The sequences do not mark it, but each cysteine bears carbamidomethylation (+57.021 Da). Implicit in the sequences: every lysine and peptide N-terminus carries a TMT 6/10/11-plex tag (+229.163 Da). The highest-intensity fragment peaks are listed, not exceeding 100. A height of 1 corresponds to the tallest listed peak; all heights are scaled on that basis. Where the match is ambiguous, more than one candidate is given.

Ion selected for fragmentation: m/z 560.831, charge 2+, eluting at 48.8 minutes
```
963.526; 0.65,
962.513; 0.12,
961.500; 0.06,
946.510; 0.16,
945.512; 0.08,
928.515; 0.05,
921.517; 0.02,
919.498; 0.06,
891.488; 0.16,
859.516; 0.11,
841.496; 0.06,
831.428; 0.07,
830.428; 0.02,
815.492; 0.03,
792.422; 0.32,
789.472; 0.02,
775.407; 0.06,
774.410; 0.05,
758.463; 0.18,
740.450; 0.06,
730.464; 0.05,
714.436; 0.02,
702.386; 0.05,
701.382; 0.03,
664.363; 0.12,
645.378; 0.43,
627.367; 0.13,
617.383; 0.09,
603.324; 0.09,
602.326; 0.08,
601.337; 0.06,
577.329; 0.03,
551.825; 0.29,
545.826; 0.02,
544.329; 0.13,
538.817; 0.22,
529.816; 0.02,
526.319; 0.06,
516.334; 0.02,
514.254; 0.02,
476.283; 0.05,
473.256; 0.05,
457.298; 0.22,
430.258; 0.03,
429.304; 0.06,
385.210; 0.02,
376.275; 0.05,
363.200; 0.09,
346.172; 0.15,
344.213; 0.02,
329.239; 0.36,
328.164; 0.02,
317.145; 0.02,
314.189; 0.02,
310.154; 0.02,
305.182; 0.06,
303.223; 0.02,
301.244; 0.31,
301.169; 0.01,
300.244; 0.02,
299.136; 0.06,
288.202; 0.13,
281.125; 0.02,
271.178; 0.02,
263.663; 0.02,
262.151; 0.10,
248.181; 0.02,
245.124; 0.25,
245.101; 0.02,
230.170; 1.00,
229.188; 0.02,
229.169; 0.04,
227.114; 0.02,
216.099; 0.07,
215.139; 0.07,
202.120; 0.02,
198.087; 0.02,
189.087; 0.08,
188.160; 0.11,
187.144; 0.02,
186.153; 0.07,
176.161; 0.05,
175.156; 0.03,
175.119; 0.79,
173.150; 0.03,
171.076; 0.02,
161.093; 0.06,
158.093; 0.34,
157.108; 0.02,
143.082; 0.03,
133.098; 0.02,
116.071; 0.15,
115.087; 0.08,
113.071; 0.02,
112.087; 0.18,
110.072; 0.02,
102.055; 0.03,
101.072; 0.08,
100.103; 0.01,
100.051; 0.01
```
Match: VQSTITSR (99%)
Modifications: only the fixed ones; Elemental formula: C44[13C]4H86N13[15N]O16; Monoisotopic mass: 1119.6451 Da; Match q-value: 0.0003; Measured neutral mass: 1119.647 Da; Order not shown by the fragments: none
Fragment ions: y1 (175.119), y2 (262.151), y3 (363.200), y4 (476.283), y5 (577.329), y6 (664.363), y7 (792.422), b1 (329.239), b2 (457.298), b3 (544.329), b4 (645.378), b5 (758.463), b6 (859.516), y1-H2O (157.108), y1-NH3 (158.093), y2-NH3 (245.124), y3-NH3 (346.172), y7-H2O (774.410), b3-H2O (526.319), b4-H2O (627.367), b5-H2O (740.450), b6-H2O (841.496), a1 (301.244), a2 (429.304), a3 (516.334), a4 (617.383), a5 (730.464), prec-H2O 2+ (551.825), ST-CO internal (161.093), ST-H2O internal (171.076), TI-CO internal (187.144), ST internal (189.087), QS-H2O internal (198.087), TI internal (215.139), QS internal (216.099), QST-H2O internal (299.136), QST internal (317.145), Imm-Q (101.072), Imm-R-NH3 (112.087), whole tag (230.170)

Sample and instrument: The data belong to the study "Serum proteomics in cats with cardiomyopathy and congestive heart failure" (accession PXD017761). Sample organism: Felis catus. Experimental condition: material: serum. Protease: trypsin. Note that the instrument was Q Exactive.